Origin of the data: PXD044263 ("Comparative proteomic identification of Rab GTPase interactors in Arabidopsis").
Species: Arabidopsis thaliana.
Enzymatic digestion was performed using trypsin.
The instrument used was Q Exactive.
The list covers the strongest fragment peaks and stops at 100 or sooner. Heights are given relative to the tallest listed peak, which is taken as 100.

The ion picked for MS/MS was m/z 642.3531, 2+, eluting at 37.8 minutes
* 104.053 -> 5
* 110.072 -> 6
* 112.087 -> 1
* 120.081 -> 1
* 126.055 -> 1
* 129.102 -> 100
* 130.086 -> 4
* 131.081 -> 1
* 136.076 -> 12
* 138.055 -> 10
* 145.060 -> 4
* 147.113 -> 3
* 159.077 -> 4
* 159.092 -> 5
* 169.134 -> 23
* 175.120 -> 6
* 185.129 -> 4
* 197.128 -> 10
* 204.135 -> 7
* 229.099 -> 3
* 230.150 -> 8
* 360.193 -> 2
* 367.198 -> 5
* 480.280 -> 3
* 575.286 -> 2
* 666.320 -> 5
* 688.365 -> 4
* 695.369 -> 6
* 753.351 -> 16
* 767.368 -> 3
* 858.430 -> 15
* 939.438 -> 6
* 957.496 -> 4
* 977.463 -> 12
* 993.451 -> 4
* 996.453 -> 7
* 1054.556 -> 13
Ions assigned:
  129.102 y1-H2O
  858.430 y7
  1054.556 y9
  136.076 immonium Y
  230.150 b2
  204.135 y2
  695.369 y6
  367.198 y3
  957.496 y8
  688.365 internal PVYTNL
  130.086 y1-NH3
  480.280 y4
  147.113 y1
  360.193 internal PVY
  575.286 internal PVYTN
Matches:
1. TKPVYTNLYGK, 99%
Modified residues: none | Calculated monoisotopic mass: 1282.6921 Da | Share of listed intensity explained: 58% | Observed mass: 1282.692 Da | Order not shown by the fragments: T1-K2, T6-N7